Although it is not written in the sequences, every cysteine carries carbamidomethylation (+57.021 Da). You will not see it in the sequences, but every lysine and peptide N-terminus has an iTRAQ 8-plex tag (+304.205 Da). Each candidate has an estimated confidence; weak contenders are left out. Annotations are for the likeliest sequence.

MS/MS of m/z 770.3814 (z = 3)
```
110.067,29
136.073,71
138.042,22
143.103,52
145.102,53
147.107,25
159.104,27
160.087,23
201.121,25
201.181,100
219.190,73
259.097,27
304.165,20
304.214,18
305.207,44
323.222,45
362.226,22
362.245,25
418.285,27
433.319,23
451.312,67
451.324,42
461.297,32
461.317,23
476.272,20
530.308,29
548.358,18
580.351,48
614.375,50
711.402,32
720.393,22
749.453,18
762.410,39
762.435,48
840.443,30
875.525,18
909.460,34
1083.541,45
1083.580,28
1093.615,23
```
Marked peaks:
y1+ 451.324
y2+ 580.351
y3+ 711.402
y4+ 840.443
b2+ 461.297
b5+ 762.435
b6+ 875.525
Candidates, best first:
1. GVSVDINSFDMEMEK - almost certain
Modified residues: only the fixed ones | Formula: C85[13C]14H161N23[15N]2O33S2 | Precursor error: -13.7 ppm | Intensity explained: 18% | Cleavages seen: 7 of 14 | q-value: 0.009 | Precursor neutral mass: 2308.122 Da

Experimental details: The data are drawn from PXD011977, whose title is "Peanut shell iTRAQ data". Sample species: Arachis hypogaea. Recorded for this sample: run type: fraction series; material: shell; extract: high-pH reversed-phase peptide fraction; itraq channels: mixed treatment conditions. Protease for the digest: trypsin. The spectra were recorded on TripleTOF 5600.